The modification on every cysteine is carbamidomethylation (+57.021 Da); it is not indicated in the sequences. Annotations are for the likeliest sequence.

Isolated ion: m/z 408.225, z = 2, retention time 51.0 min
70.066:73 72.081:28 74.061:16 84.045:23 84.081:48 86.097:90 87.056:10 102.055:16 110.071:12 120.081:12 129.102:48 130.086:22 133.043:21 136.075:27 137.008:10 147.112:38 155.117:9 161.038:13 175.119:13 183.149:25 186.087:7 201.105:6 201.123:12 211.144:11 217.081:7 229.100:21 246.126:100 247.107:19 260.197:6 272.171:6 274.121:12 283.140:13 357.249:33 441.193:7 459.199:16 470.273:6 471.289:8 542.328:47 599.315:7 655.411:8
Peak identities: {"y1": 147.112, "y2": 260.197, "y3": 357.249, "y4": 471.289, "y5": 542.328, "y6": 655.411, "b2": 274.121, "b4": 459.199, "y1-H2O": 129.102, "y1-NH3": 130.086, "b4-H2O": 441.193, "a1": 133.043, "a2": 246.126, "int PI-CO": 183.149, "int AN": 186.087, "int PI": 211.144, "int ANP": 283.140, "Imm-P": 70.066, "Imm-K-NH3": 84.081, "Imm-L/I": 86.097, "Imm-N": 87.056}
Match: CIANPIK (confidence 0.99)
PTMs: only the fixed ones; Calculated monoisotopic mass: 814.4371 Da; Backbone bonds with an ion: 6 of 6; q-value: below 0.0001

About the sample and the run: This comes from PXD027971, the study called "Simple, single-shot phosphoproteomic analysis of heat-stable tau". The study's record names Macaca mulatta and Rattus norvegicus. Conditions of this sample: material: dorsolateral prefrontal cortex; time: 15.5 years of age; age group: young; extract: heat-stable fraction, total lysate (unenriched). Protease for the digest: trypsin. Run on Q Exactive.